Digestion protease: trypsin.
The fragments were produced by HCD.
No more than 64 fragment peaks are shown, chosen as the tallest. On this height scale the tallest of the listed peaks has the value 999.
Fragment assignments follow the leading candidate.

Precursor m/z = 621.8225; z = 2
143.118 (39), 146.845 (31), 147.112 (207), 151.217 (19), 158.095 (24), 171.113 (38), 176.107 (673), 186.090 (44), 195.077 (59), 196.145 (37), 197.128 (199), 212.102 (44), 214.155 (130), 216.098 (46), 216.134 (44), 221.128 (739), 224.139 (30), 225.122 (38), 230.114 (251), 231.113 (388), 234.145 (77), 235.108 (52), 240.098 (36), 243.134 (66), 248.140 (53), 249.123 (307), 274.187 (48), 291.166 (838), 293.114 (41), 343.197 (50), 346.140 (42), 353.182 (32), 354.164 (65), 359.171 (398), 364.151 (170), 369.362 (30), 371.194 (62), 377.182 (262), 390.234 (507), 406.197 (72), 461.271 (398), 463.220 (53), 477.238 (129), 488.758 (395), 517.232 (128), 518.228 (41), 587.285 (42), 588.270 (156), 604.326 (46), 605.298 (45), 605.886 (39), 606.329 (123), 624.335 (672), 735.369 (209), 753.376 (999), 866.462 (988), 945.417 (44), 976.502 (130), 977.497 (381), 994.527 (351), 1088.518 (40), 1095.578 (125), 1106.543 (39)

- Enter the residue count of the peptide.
  11 amino acid residues.

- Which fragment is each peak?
  147.112,y1+ +K
234.145,y2+ +S
291.166,y3+ +G
390.234,y4+ +V
461.271,y5+ +A
624.335,y6+ +Y
753.376,y7+ +E
866.462,y8+ +I
994.527,y9+ +Q
1095.578,y10+ +T
249.123,b2+ +FT
377.182,b3+ +Q
216.134,y2-H2O+
606.329,y6-H2O+
735.369,y7-H2O+
976.502,y9-H2O+
977.497,y9-NH3+
488.758,y9-H2O++
231.113,b2-H2O+
359.171,b3-H2O+
221.128,a2+
143.118,internal AV-CO
171.113,internal AV
212.102,internal TQ-H2O
225.122,internal IE-H2O
230.114,internal TQ
235.108,internal YA
243.134,internal IE
293.114,internal EY
343.197,internal TQI
346.140,internal EYA-H2O
353.182,internal QIE-H2O
364.151,internal EYA
371.194,internal QIE
406.197,internal IEY
463.220,internal EYAV
477.238,internal IEYA

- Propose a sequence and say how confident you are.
  FTQIEYAVGSK, probability 99%